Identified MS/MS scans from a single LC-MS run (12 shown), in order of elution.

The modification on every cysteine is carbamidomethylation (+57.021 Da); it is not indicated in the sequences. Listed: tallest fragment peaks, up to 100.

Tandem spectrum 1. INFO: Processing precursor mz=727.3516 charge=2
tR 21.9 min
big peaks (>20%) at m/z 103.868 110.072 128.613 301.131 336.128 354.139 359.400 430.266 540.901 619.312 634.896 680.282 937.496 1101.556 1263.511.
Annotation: b(3) 354.139; y(8) 937.496; y(4) 430.266; b(3)-H2O 336.128; y(10) 2+ 619.312; imm. H 110.072; int. HY 301.131
Best candidate: SEHYYSEKPSVK
Match confidence: 0.90

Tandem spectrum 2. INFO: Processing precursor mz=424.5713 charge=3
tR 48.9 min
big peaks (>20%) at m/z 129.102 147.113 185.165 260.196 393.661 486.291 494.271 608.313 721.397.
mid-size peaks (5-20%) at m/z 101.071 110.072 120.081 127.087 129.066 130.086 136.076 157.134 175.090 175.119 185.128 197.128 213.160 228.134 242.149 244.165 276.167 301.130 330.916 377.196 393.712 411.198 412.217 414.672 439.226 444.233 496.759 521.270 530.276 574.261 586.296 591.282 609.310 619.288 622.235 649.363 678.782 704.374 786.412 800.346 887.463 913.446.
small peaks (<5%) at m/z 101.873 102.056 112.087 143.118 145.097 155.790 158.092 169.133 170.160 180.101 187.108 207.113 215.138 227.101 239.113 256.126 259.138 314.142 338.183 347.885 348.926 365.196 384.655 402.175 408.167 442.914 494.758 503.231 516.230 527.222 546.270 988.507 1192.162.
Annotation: a(2) 185.165; y(1)-H2O 129.102; y(1) 147.113; y(2) 260.196; b(5) 486.291; y(1)-NH3 130.086; y(9) 2+ 530.276; imm. H 110.072; imm. Y 136.076; y(7) 2+ 444.233; b(2) 213.160; b(7) 2+ 393.712; b(7) 786.412; int. ATTH 411.198; y(7) 887.463; y(9)-H2O 2+ 521.270; y(8) 988.507; y(8) 2+ 494.758; imm. E 102.056; int. THY 402.175; int. HYPE 527.222
Best candidate: VIATTHYPELK
Match confidence: 0.99
Likely co-fragmented peptide: GAINAFTR (2+, m/z 425.23): b(2) 129.066; y(1) 175.119; b(3) 242.149; y(2) 276.167; y(4) 494.271; y(5) 608.313; y(6) 721.397

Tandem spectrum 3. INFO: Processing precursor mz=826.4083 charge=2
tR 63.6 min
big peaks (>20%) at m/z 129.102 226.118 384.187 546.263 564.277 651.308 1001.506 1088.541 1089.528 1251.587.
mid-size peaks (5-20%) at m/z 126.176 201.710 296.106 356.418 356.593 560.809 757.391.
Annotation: y(9) 1088.541; y(8) 1001.506; y(10) 1251.587; b(5)-H2O 546.263; b(5) 564.277; b(6) 651.308; b(4)-NH3 384.187; y(6) 757.391
Best candidate: TGNKYSPFPEELNR
Match confidence: 0.90

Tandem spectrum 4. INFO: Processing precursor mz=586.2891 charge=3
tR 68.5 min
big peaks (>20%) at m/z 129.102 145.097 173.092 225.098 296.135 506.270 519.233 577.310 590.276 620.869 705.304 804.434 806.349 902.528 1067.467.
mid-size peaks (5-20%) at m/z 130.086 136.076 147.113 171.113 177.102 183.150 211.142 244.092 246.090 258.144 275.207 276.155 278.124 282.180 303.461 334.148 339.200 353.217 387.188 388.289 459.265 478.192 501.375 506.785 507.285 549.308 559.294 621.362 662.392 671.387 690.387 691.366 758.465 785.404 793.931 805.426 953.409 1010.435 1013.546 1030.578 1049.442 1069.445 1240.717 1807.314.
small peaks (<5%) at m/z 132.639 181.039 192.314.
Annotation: b(6) 577.310; y(7) 806.349; y(6) 705.304; b(3) 296.135; y(5) 590.276; y(10) 1067.467; b(2) 225.098; b(5) 506.270; b(9) 804.434; y(1)-H2O 129.102; y(4) 519.233; b(7) 690.387; y(1) 147.113; y(10)-H2O 1049.442; b(6)-H2O 559.294; y(2) 276.155; y(8) 953.409; y(9) 1010.435; b(3)-H2O 278.124; int. IG 171.113; int. PL 211.142; int. APL 282.180; y(2)-H2O 258.144; a(7) 662.392; int. APLA 353.217; y(1)-NH3 130.086; int. PL-CO 183.150; int. NE 244.092; y(3)-H2O 387.188
Best candidate: SHAPLAIGGFTDANEEK
Match confidence: 0.99
Likely co-fragmented peptide: TAMNTPIQGSAADIIKK (3+, m/z 586.99): b(2) 173.092; y(2) 275.207; y(3) 388.289; y(4) 501.375; y(9) 902.528; y(12) 1240.717

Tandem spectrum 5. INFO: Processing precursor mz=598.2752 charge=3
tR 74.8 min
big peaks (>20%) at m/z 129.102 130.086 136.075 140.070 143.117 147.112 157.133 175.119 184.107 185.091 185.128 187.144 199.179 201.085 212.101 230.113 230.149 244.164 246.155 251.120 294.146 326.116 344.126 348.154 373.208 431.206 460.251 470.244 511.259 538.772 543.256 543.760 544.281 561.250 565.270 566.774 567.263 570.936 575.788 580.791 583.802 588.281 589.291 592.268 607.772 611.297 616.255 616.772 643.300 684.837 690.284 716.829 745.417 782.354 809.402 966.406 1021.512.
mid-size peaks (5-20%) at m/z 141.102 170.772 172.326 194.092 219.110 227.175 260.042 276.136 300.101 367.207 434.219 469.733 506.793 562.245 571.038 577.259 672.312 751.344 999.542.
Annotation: y(1)-H2O 129.102; y(10) 2+ 643.300; y(2) 294.146; y(10)-CH4SO 2+ 611.297; b(6)-H2O 690.284; y(2)-CH4SO 230.149; y(6) 809.402; y(11)-CH4SO 2+ 684.837; y(11) 2+ 716.829; y(3) 431.206; y(8) 2+ iso1 543.760; y(8) 2+ 543.256; y(1) 147.112; y(4) 544.281; b(3)-NH3 344.126; y(1)-NH3 130.086; y(9) 2+ 607.772; parent-H2O 3+ 592.268; b(2)-H2O 212.101; y(8)-CH4SO 1021.512; b(8)-H2O 966.406; y(12) 2+ 782.354; b(9) 2+ 561.250; int. FAE 348.154; y(8)-CH4SO 2+ 511.259; b(10)-H2O 2+ 616.255; b(2) 230.113; y(3)-CH4SO 367.207; y(7) 2+ 469.733; y(2)-H2O 276.136
Best candidate: QTMFAEFEHQIHM(+15.99)K
Match confidence: 0.99

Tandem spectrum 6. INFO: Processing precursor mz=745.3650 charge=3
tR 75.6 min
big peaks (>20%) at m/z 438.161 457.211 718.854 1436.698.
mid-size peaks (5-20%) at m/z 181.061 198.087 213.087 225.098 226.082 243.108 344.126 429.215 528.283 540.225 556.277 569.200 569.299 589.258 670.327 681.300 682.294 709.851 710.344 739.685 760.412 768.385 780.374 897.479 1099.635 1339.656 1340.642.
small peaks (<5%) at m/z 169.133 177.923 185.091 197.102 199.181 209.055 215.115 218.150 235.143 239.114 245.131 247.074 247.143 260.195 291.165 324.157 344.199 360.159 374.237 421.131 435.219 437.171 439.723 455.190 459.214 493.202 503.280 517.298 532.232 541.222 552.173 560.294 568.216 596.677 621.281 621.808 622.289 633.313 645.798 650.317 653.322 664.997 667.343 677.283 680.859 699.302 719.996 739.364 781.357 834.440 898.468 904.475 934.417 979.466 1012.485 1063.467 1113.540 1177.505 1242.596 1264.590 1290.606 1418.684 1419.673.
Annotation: y(13) 2+ 718.854; y(13) 1436.698; b(4)-NH3 438.161; int. PDML 457.211; int. PDM 344.126; int. PD 213.087; b(2)-NH3 226.082; b(2) 243.108; y(12) 2+ 670.327; y(12) 1339.656; b(2)-H2O 225.098; y(8) 897.479; y(14) 2+ 768.385; b(7)-H2O 780.374; y(13)-NH3 2+ 710.344; b(5)-NH3 569.200; y(13)-H2O 2+ 709.851; b(6)-H2O 681.300; int. PDMLV 556.277; b(6)-NH3 682.294; y(7) 760.412; int. PPETD 540.225; parent-NH3 3+ 739.685; y(3) 374.237; b(7)-NH3 781.357; y(13)-NH3 1419.673; y(13)-H2O 1418.684; y(11) 1242.596; y(10) 1113.540; b(5)-H2O 568.216; int. DML 360.159; parent-H2O 3+ 739.364; int. DM 247.074; y(11) 2+ 621.808; int. PPETDH 677.283; a(2) 215.115; y(4) 503.280; int. PD-CO 185.091; b(4)-H2O 437.171; int. ML 245.131; b(6) 699.302; int. PPE 324.157; y(2) 260.195; b(4) 455.190; int. MLV 344.199
Best candidate: QNPDMLVPPETDHGTVENLK
Match confidence: 0.99

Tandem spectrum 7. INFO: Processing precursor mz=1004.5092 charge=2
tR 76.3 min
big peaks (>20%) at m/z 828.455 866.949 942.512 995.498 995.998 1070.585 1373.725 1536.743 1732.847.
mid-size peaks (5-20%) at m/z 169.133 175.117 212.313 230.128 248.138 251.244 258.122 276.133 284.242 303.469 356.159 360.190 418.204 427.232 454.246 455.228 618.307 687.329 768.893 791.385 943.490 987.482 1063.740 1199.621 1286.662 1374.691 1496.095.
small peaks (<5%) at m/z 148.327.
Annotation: parent-NH3 2+ 995.998; y(15) 2+ 866.949; y(7) 828.455; parent-H2O 2+ 995.498; y(8) 942.512; y(12) 1373.725; y(13) 1536.743; y(9) 1070.585; a(2) 248.138; y(11) 1286.662; b(2) 276.133; b(7)-H2O 791.385; b(4)-NH3 455.228; b(4)-H2O 454.246; y(3) 418.204; b(2)-H2O 258.122; y(13) 2+ 768.893; y(10) 1199.621; b(3)-NH3 356.159; int. PVY 360.190; b(12)-NH3 2+ 687.329; y(1) 175.117
Best candidate: QFPVYSSEKNPISINER
Match confidence: 0.99

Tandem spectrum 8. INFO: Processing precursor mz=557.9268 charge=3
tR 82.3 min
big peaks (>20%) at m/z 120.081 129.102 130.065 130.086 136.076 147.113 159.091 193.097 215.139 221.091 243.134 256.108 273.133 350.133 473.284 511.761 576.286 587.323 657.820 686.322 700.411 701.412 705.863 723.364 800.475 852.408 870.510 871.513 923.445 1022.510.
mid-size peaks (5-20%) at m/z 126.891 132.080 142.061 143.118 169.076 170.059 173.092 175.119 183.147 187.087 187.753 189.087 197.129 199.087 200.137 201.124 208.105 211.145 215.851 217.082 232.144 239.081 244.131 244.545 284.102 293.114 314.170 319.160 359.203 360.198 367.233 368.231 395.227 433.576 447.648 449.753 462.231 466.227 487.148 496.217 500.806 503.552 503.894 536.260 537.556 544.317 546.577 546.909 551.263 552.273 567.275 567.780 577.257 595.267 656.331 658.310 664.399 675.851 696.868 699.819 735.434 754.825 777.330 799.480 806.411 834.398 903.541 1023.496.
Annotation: y(1)-H2O 129.102; a(2) 273.133; y(8) 923.445; imm. Y 136.076; y(12) 2+ 686.322; imm. F 120.081; imm. W 159.091; y(9) 1022.510; y(1) 147.113; int. GYE 350.133; y(6) 723.364; y(10) 2+ 576.286; y(11) 2+ 657.820; y(1)-NH3 130.086; y(7) 852.408; y(9) 2+ 511.761; y(5) 595.267; y(10)-H2O 2+ iso1 567.780; y(4) 466.227; y(10)-H2O 2+ 567.275; b(2)-NH3 284.102; y(3) 319.160; y(8) 2+ 462.231; y(5)-H2O 577.257; y(7)-H2O 834.398; b(13)-NH3 2+ 754.825; y(2)-H2O 244.131
Best candidate: NWGYEVAEKEFGDK
Match confidence: 0.99
Likely co-fragmented peptide: LYKEDTIDFALQGR (3+, m/z 556.96): y(1) 175.119; y(3) 360.198; y(4) 473.284; y(5) 544.317; y(7) 806.411

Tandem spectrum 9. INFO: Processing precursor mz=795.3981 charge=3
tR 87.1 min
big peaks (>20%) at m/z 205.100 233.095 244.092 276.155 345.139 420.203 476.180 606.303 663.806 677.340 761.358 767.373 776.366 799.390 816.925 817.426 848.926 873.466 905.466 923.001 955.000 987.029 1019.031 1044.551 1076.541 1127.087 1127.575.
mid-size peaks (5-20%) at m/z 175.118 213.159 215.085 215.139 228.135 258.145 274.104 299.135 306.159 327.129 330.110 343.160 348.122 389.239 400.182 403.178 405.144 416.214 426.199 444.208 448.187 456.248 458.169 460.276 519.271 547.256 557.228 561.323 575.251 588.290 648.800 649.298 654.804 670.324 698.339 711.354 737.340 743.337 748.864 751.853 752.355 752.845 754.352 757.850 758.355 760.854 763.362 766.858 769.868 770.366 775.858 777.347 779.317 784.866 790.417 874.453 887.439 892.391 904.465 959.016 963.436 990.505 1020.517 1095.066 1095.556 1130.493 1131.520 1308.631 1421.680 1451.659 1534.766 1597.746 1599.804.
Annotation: y(16) 2+ 905.466; y(17) 2+ 955.000; b(11) 1076.541; y(15) 2+ 848.926; a(2) 205.100; y(16)-CH4SO 2+ 873.466; y(14) 2+ 799.390; y(15)-CH4SO 2+ iso1 817.426; y(19) 2+ 1019.031; b(2) 233.095; int. TDGA 345.139; y(17)-CH4SO 2+ 923.001; int. DGA 244.092; y(15)-CH4SO 2+ 816.925; b(5) 476.180; y(19)-CH4SO 2+ 987.029; y(2) 276.155; y(3) 389.239; y(2)-H2O 258.145; y(5) 561.323; b(6) 575.251; int. TDG 274.104; int. DGAV 343.160; y(4) 460.276; a(5) 448.187; b(5)-H2O 458.169; b(3) 348.122; b(2)-H2O 215.085; b(3)-H2O 330.110; int. GAV 228.135; y(13) 2+ 748.864; b(4) 405.144; y(12) 2+ 698.339; b(7)-H2O 670.324; a(6) 547.256; y(11) 1308.631
Best candidate: MTDGAVLVTTSTDRDM(+15.99)ITALEK
Match confidence: 0.99

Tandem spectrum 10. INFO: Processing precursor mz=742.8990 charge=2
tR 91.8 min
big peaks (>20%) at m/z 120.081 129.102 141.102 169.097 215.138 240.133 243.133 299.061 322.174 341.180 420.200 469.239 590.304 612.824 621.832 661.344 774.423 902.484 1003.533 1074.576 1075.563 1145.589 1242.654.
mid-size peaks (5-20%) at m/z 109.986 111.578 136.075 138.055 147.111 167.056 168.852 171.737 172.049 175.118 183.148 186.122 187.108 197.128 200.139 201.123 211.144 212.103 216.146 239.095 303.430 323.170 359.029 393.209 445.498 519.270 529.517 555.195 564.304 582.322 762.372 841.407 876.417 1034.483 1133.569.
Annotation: y(6) 661.344; y(9) 1003.533; y(7) 774.423; y(8) 902.484; y(12) 2+ 621.832; int. PA 169.097; y(10) 1074.576; y(12) 1242.654; int. PAA 240.133; y(5) 590.304; a(2) 215.138; y(3) 420.200; y(12)-H2O 2+ 612.824; b(2) 243.133; int. PA-CO 141.102; b(3)-H2O 322.174; int. PAAT 341.180; int. PAATQ 469.239; y(1) 175.118; y(4) 519.270; y(11)-H2O 2+ 564.304; b(4)-H2O 393.209; int. PAATQL 582.322; int. LP-CO 183.148; int. LP 211.144
Best candidate: ELPAATQLAAVNMR
Match confidence: 0.99

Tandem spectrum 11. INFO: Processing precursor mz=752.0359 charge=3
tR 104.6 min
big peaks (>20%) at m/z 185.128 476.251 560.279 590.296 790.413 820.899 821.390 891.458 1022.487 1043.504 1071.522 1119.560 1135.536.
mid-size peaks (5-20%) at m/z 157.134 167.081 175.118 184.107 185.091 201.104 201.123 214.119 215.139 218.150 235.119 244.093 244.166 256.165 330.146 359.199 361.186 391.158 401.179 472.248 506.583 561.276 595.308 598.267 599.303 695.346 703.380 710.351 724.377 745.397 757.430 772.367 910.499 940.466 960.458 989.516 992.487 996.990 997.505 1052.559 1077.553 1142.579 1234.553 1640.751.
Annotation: y(8) 891.458; y(10) 1119.560; y(7) 790.413; y(4) 476.251; b(10) 1135.536; y(5) 590.296; y(9) 1022.487; y(10) 2+ 560.279; b(7) 745.397; y(6) 703.380; y(3)-H2O 361.186; int. FQD 391.158; int. PMT 330.146
Best candidate: GKEIGM(+15.99)IFQDPMTSLNPTMK
Match confidence: 0.90

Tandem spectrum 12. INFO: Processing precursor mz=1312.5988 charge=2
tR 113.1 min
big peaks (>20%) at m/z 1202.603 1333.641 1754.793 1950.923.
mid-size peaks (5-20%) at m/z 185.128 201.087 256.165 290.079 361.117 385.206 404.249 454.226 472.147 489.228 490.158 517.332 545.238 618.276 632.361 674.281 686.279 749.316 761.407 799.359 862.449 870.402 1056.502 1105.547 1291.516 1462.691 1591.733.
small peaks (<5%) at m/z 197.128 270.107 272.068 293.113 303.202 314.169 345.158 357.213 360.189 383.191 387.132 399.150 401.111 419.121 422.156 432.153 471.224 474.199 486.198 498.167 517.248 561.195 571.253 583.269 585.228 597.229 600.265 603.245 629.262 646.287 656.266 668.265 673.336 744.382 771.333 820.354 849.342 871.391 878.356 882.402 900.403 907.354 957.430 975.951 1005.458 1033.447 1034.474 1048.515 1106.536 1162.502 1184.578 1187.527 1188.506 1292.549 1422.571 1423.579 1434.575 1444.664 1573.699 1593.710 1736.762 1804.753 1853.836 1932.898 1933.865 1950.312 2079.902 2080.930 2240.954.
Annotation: y(11) 1202.603; y(17) 1950.923; y(15) 1754.793; y(12) 1333.641; y(8) 862.449; y(14) 1591.733; y(13) 1462.691; b(6) 674.281; int. PVYEE 618.276; int. EC 290.079; int. AEC 361.117; y(4) 404.249; b(8) 870.402; int. PGWTED 686.279; b(4) 385.206; b(5) 545.238; y(5) 517.332; y(10) 1105.547; int. AE 201.087; b(2) 185.128; y(6) 632.361; int. PVYEEM 749.316; b(3) 256.165; int. AECE 490.158; y(7) 761.407; int. EC-H2O 272.068; y(3) 303.202; int. LAE 314.169; int. CEPV 486.198; a(6) 646.287; y(17) 2+ 975.951; int. ECE-H2O 401.111; y(11)-H2O 1184.578; y(14)-H2O 1573.699; int. LAEC 474.199; int. ECE 419.121; int. PV 197.128; int. CEP 387.132; int. YEE 422.156; y(17)-H2O 1932.898; y(13)-H2O 1444.664; a(4) 357.213; b(7) 771.333; b(10) 1162.502; y(17)-NH3 1933.865; y(7)-NH3 744.382; y(15)-H2O 1736.762; int. PVY 360.189; int. YE 293.113; b(6)-H2O 656.266; b(12) iso1 1423.579; int. PGWTE 571.253; b(12) 1422.571
Best candidate: ALAECEPVYEEMPGWTEDITGVK
Match confidence: 0.99

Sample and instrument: Sample organism: Bacillus atrophaeus ATCC 9372. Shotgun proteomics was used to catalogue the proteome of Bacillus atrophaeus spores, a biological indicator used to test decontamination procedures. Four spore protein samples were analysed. Recorded for this sample: strain: ATCC 9372; material: spores; extract: SDS-PAGE single band, trypsin digest. Digestion was done with trypsin. These spectra were measured on Q Exactive HF.